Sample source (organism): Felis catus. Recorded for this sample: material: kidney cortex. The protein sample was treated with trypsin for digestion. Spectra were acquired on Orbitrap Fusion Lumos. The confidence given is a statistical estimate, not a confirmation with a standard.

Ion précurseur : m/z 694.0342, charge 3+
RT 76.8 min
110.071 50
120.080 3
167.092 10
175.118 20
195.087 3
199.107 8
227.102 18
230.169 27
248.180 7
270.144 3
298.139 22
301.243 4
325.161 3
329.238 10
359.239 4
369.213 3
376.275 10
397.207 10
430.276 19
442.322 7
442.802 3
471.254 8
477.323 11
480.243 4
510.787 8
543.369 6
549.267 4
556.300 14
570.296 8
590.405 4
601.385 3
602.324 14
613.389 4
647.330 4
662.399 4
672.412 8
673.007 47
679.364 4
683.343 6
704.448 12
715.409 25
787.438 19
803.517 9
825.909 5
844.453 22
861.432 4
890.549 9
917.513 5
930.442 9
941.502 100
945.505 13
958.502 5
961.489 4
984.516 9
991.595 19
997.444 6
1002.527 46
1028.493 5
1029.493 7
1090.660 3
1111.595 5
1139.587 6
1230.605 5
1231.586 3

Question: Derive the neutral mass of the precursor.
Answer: First m/z − 1.00728, then × 3: 2079.081 Da.

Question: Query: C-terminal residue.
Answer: Arginine [R].

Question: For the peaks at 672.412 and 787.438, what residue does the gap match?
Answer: The interval measures 115.026 and matches aspartate (D), residue mass 115.027.

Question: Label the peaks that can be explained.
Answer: 175.118: y1+ +R | 359.239: y3+ +IA | 430.276: y4+ +A | 602.324: y6+ +GD | 715.409: y7+ +I | 941.502: y9+ +PE | 471.254: y9++ | 647.330: y13++ | 329.238: b1+ +[TMT6plex]-V | 442.322: b2+ +L | 543.369: b3+ +T | 672.412: b4+ +E | 787.438: b5+ +D | 844.453: b6+ +G | 945.505: b7+ +T | 1002.527: b8+ +G | 1139.587: b9+ +H | 570.296: b9++ | 683.343: b11++ +PE | 825.909: b14++ +IGD | 861.432: b15++ +A | 984.516: b8-H2O+ | 301.243: a1+ | 917.513: a7+ | 1111.595: a9+ | 167.092: GH-CO internal | 195.087: GH internal | 199.107: PE-CO internal | 227.102: PE internal | 397.207: PEIG internal | 110.071: immonium H | 230.169: whole tag

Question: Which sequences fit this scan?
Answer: [TMT6plex]-VLTEDGTGHPEIGDAIAR (0.99)

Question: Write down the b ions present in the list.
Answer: b1, b2, b3, b4, b5, b6, b7, b8, b9, b11, b14 and b15.

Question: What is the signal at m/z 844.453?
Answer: Ion: b6+. m/z: 844.453. Corresponds to the first 6 residues (VLTEDG), charge 1+.

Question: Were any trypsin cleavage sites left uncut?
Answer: No.